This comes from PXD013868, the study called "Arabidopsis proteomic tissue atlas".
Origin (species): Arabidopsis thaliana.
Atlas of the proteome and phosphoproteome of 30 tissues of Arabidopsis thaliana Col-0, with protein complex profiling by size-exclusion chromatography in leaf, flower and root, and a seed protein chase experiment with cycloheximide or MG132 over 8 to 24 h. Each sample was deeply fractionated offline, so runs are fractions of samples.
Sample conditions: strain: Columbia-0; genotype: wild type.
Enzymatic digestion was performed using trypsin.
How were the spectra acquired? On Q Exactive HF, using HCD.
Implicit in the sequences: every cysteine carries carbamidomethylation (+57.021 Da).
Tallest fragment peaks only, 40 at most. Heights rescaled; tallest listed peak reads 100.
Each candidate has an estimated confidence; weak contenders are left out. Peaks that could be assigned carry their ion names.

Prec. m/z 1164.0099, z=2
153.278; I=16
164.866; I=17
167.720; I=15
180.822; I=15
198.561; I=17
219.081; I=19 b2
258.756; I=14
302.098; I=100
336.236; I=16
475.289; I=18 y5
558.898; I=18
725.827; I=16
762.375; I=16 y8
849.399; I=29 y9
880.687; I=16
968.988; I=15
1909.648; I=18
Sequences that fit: {"SMVWSHNENYMVSGDDGGTLK": "uncertain"}